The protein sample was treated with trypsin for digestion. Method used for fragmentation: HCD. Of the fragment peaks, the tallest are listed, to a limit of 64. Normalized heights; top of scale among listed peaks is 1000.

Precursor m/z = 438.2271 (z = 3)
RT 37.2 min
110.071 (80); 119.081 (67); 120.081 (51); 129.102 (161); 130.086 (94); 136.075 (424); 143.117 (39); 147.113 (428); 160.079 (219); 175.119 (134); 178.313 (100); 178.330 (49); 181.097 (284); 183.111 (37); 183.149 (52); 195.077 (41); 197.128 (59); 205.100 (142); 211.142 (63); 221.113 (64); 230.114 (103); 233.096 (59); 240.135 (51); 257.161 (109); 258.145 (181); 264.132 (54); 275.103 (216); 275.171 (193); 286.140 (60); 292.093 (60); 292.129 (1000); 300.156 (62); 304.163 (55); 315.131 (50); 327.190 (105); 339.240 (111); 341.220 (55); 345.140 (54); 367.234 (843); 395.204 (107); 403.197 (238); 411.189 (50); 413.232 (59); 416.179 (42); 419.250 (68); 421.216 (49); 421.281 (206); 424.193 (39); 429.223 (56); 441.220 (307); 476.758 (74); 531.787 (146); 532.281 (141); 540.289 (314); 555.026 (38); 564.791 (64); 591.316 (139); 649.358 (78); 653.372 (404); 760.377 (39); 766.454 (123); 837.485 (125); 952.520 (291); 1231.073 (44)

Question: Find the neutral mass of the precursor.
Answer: Evaluating 3 × (m/z − 1.00728) gives 1311.659 Da.

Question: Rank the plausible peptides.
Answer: MTQDAILVHER (secure, 99%)

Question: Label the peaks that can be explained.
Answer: 653.372 y5; 540.289 y4; 441.220 y3; 952.520 y8; 531.787 y9-H2O++; 205.100 a2; 532.281 y9-NH3++; 591.316 y10++; 175.119 y1; 837.485 y7; 766.454 y6; 327.190 y5++; 110.071 imm. H; 476.758 y8++; 419.250 y7++; 221.113 y3++; 300.156 DAI internal; 233.096 b2; 304.163 y2; 345.140 TQD internal; 315.131 QDA internal; 416.179 TQDA internal; 424.193 y3-NH3

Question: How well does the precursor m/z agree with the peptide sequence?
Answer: That is an error of -0.8 ppm, since the calculated m/z is 438.2274.

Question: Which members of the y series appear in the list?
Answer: y1, y2, y3, y4, y5, y6, y7, y8 and y10.

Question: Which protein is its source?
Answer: asparagine synthase (glutamine-hydrolyzing) (RHTO0S_07e02124g, A0A061B6U1, Rhodotorula toruloides), residues 41 to 51 (other genes whose proteins hold it: 2).